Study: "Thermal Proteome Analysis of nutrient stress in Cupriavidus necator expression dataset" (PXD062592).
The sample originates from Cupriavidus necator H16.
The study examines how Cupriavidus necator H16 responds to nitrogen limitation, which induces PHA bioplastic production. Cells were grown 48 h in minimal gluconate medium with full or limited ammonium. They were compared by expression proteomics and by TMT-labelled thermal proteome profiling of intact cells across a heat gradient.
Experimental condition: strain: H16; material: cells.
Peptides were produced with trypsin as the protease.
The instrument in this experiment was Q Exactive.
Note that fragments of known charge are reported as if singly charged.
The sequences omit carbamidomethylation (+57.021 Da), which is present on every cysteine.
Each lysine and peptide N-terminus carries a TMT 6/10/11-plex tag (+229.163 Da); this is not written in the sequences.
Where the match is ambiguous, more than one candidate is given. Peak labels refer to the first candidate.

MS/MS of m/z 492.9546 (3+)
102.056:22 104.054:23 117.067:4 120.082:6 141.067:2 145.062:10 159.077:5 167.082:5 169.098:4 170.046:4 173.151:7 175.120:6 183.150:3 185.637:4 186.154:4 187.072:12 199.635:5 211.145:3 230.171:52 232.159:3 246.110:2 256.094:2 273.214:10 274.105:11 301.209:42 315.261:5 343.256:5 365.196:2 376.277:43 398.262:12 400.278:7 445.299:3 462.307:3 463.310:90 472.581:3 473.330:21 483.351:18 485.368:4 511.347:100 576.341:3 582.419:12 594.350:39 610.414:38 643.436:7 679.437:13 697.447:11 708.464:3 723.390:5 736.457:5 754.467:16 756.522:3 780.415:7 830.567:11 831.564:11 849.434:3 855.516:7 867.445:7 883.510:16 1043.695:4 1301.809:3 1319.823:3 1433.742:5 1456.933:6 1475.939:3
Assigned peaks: 102.056 Imm-E; 104.054 Imm-M; 117.067 int(SG-28); 145.062 int(SG); 159.077 int(GE-28); 183.150 int(PL-28); 187.072 int(GE); 211.145 int(PL); 230.171 whole tag; 232.159 y2^2; 256.094 int(SGE-18); 273.214 a1; 274.105 int(SGE); 301.209 b1; 376.277 y1; 398.262 b2; 445.299 y2-18; 463.310 y2; 483.351 a3; 511.347 b3; 576.341 y3-18; 582.419 a4; 594.350 y3; 610.414 b4; 679.437 b5-18; 697.447 b5; 723.390 y4; 736.457 b6-18; 754.467 b6; 780.415 y5; 849.434 y6-18; 855.516 a7; 867.445 y6; 883.510 b7
Ranked matches:
1. APLVSGEMSK - 0.99
Chemical formula: C59[13C]8H115N13[15N]2O19S; Theoretical neutral mass: 1475.8423 Da; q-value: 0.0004; Taxon: Cupriavidus necator